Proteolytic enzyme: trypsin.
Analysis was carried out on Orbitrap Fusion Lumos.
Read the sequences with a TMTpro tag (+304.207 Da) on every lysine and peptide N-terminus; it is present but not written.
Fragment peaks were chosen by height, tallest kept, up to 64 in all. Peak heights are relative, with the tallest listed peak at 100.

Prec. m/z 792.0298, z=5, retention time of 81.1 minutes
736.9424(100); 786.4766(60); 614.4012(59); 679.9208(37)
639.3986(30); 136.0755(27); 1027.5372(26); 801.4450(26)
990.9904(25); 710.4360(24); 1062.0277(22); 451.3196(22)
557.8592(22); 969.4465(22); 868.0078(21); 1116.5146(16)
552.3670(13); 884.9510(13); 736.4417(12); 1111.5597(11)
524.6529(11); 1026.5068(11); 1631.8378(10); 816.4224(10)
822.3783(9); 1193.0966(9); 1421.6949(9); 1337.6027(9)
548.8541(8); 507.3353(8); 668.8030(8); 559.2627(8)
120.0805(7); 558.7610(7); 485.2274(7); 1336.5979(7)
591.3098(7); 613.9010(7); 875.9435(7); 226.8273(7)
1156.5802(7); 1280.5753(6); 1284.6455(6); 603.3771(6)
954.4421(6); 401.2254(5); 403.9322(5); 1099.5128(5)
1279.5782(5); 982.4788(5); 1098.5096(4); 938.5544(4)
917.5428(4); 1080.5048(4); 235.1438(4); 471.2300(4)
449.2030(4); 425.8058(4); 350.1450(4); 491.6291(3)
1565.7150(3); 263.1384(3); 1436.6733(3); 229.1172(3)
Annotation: 591.3098 y5, 801.4450 y7, 401.2254 y7²⁺, 1027.5372 y9, 1156.5802 y10, 1284.6455 y11, 1421.6949 y12, 1631.8378 y14, 816.4224 y14²⁺, 884.9510 y15²⁺, 990.9904 y17²⁺, 1026.5068 y18²⁺, 1062.0277 y19²⁺, 1111.5597 y20²⁺, 1193.0966 y21²⁺, 425.8058 b2²⁺, 507.3353 b3²⁺, 557.8592 b4²⁺, 614.4012 b5²⁺, 679.9208 b6²⁺, 736.9424 b7²⁺, 786.4766 b8²⁺, 868.0078 b9²⁺, 917.5428 b10²⁺, 875.9435 y15-H2O²⁺, 982.4788 y17-NH3²⁺, 548.8541 b4-H2O²⁺, 229.1172 int EV, 235.1438 int VY-CO, 263.1384 int VY, 350.1450 int PDH, 136.0755 imm(Y)
Peptide call: KLYTLMNVYVAAPDHPIHQEPEPLSEVTR - almost certain
Theoretical neutral mass: 3955.1163 Da; Backbone bonds with an ion: 19 of 28; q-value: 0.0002; Neutral mass: 3955.113 Da; Order not fixed by the main ion series: K1-L2, P13-D14, P16-I17, P21-E22, P23-L24, S25-R29